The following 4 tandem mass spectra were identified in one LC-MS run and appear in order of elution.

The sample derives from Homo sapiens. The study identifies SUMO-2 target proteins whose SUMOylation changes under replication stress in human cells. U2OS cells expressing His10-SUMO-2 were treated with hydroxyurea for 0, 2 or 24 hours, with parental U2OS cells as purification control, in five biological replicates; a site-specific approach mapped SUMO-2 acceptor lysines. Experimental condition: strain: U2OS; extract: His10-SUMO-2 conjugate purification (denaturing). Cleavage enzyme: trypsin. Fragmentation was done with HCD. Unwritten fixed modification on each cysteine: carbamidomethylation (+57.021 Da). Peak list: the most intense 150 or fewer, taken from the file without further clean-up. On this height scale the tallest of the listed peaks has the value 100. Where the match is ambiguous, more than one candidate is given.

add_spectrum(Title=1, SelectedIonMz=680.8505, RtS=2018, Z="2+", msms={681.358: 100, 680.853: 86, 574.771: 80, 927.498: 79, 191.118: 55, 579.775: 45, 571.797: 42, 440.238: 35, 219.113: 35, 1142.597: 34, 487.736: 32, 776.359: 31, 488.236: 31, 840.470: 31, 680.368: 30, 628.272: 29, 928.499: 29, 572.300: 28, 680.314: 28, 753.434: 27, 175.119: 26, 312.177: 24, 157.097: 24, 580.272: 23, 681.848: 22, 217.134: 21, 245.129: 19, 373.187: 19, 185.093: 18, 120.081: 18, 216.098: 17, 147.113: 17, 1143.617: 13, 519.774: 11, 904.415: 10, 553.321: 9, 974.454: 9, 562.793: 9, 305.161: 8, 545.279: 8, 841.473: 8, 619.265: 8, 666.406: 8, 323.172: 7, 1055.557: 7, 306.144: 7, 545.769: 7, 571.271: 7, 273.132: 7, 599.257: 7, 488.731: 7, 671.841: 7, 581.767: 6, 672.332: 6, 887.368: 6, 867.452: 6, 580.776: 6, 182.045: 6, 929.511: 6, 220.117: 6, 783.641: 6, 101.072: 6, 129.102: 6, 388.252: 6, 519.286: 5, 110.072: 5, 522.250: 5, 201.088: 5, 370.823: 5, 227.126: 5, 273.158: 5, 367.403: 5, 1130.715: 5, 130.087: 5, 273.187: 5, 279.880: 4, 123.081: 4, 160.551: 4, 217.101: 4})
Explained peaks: 175.119 is y1+ +R, 312.177 is y2+ +H, 440.238 is y3+ +Q, 553.321 is y4+ +I, 666.406 is y5+ +L, 753.434 is y6+ +S, 840.470 is y7+ +S, 927.498 is y8+ +S, 1055.557 is y9+ +Q, 1142.597 is y10+ +S, 571.797 is y10++, 219.113 is b2+ +AF, 306.144 is b3+ +S, 519.286 is y9-H2O++, 519.774 is y9-NH3++, 562.793 is y10-H2O++, 191.118 is a2+, 671.841 is p-H2O++, 672.332 is p-NH3++, 680.853 is p++, 216.098 is int. SQ, 101.072 is imm. Q, 110.072 is imm. H, 120.081 is imm. F, 217.101 is int. SQ M+1, 220.117 is b2+ M+1, 572.300 is y10++ M+1, 681.358 is p++ M+1, 841.473 is y7+ M+1, 928.499 is y8+ M+1, 929.511 is y8+ M+2
Match: AFSQSSSLIQHR (99%)
Formula: C58H93N19O19 | Mass error: -2.3 ppm

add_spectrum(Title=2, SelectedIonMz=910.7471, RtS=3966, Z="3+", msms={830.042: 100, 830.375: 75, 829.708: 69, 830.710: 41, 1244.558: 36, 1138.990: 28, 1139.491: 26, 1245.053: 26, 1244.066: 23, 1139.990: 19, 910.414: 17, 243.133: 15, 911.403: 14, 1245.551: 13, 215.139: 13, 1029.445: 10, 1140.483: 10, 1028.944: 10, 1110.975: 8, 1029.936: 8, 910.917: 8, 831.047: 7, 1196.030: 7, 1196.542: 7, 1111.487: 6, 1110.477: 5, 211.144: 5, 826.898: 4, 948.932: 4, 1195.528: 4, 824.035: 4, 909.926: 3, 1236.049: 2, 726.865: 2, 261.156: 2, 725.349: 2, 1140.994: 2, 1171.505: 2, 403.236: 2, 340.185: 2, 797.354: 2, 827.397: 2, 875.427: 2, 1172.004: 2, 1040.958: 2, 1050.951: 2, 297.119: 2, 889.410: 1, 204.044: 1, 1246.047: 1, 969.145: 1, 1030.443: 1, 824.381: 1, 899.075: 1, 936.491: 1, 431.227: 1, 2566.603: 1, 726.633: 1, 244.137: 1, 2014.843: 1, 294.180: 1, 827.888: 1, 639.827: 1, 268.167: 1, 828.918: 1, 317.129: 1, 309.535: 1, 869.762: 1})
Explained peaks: 261.156 is y2+ +NK, 725.349 is y6+, 726.865 is y12++, 826.898 is y14++ +AE, 948.932 is y16++ +ED, 1028.944 is y17++ +C, 1110.477 is y18++ +Y, 1138.990 is y19++ +G, 1195.528 is y20++ +L, 797.354 is y20+++, 1244.066 is y21++ +P, 829.708 is y21+++, 243.133 is b2+ +IE, 340.185 is b3+ +P, 215.139 is a2+, 910.414 is p+++, 211.144 is int. PL, 268.167 is int. PLG, 431.227 is int. PLGY, 244.137 is b2+ M+1, 827.397 is y14++ M+1, 830.042 is y21+++ M+1, 830.375 is y21+++ M+2, 830.710 is y21+++ M+3, 1029.445 is y17++ M+1, 1110.975 is y18++ M+1, 1139.491 is y19++ M+1, 1139.990 is y19++ M+2, 1140.483 is y19++ M+3, 1196.030 is y20++ M+1, 1244.558 is y21++ M+1, 1245.053 is y21++ M+2, 1245.551 is y21++ M+3
Match: IEPLGYCEDAESNRQLESTEFNK via the M+1 peak (90%)
Formula: C115H177N31O44S

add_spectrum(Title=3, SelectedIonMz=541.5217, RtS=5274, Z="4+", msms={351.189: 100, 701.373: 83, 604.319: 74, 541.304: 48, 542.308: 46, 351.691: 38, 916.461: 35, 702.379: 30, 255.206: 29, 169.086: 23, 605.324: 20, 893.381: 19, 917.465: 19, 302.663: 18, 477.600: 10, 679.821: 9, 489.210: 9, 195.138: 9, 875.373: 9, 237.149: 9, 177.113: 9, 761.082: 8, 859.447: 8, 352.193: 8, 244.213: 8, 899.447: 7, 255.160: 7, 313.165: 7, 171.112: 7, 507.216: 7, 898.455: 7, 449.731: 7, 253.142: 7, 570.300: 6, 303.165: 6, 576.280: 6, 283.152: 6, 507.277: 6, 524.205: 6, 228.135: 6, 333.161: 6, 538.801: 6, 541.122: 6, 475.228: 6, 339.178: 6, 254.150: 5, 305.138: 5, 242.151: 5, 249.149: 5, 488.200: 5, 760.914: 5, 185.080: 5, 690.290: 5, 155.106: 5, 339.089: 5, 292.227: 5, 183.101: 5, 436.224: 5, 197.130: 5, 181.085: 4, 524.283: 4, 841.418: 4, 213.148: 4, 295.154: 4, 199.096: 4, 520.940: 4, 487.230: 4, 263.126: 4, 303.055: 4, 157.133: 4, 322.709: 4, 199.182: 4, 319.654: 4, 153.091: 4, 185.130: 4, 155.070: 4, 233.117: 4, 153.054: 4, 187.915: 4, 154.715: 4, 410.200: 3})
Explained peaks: 436.224 is y3+ +FNR, 604.319 is y5+ +PA, 302.663 is y5++, 701.373 is y6+ +P, 351.189 is y6++, 859.447 is y8+ +GT, 916.461 is y9+ +G, 333.161 is b3+ +FGQ, 475.228 is b5+ +AA, 576.280 is b6+ +T, 893.381 is b9+ +MEG, 841.418 is y8-H2O+, 898.455 is y9-H2O+, 899.447 is y9-NH3+, 449.731 is y9-H2O++, 570.300 is y12-H2O++, 690.290 is b7-NH3+, 875.373 is b9-H2O+, 157.133 is int. AI-CO, 171.112 is int. GI, 185.130 is int. AI, 228.135 is int. GIG, 242.151 is int. IGA, 303.165 is y5++ M+1, 351.691 is y6++ M+1, 352.193 is y6++ M+2, 605.324 is y5+ M+1, 702.379 is y6+ M+1, 917.465 is y9+ M+1
Match: FGQAATMEGIGAIGGTPPAFNR (90%)
Formula: C95H147N27O29S | Mass error: -0.1 ppm

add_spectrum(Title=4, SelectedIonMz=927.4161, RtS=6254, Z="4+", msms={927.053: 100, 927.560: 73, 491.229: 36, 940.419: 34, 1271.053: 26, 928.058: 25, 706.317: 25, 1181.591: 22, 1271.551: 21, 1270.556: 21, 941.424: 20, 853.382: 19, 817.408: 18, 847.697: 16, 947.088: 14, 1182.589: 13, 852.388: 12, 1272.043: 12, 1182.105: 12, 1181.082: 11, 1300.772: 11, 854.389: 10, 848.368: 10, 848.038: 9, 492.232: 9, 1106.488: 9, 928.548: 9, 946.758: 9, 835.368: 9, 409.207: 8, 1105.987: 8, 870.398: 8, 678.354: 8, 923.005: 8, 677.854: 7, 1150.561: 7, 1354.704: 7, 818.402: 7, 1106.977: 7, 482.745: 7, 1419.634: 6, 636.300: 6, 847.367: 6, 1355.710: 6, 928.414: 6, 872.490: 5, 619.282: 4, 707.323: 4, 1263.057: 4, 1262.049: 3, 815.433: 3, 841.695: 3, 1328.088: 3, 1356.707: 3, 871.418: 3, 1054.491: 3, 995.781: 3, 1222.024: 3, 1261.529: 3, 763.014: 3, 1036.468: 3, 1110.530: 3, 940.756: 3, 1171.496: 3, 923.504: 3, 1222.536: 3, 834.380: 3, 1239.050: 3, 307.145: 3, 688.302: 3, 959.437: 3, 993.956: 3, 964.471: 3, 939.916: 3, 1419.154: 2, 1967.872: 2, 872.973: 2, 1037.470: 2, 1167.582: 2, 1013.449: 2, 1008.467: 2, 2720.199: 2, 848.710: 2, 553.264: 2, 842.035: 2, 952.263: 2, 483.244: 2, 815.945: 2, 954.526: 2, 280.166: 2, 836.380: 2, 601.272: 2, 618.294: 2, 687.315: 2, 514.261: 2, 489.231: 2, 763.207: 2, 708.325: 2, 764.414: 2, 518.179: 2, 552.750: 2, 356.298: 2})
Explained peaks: 307.145 is y2+ +CK, 491.229 is y4+ +PS, 619.282 is y5+ +Q, 706.317 is y6+ +S, 853.382 is y7+ +F, 940.419 is y8+ +S, 1110.530 is y10+ +GL, 939.916 is y18++, 1013.449 is y19++ +M(ox), 1105.987 is y21++ +GQ, 1171.496 is y22++ +M, 1222.024 is y23++ +T, 1270.556 is y24++ +P, 847.367 is y24+++, 1419.154 is y27++ +PSL, 489.231 is b5+, 636.300 is b6+ +F, 870.398 is b8+ +SF, 1054.491 is b10+ +PS, 1167.582 is b11+ +L, 601.272 is y5-H2O+, 688.302 is y6-H2O+, 835.368 is y7-H2O+, 1261.529 is y24-H2O++, 1262.049 is y24-NH3++, 618.294 is b6-H2O+, 852.388 is b8-H2O+, 1036.468 is b10-H2O+, 1150.561 is b11-NH3+, 492.232 is y4+ M+1, 707.323 is y6+ M+1, 708.325 is y6+ M+2, 847.697 is y24+++ M+1, 848.038 is y24+++ M+2, 848.368 is y24+++ M+3, 854.389 is y7+ M+1, 941.424 is y8+ M+1, 1037.470 is b10-H2O+ M+1, 1106.488 is y21++ M+1, 1271.053 is y24++ M+1, 1271.551 is y24++ M+2, 1272.043 is y24++ M+3
Match: SSSLNFSFPSLPTMGQM(ox)PGHSSDTSGLSFSQPSCK (98%)
Formula: C157H240N42O56S3 | Mass error: -0.9 ppm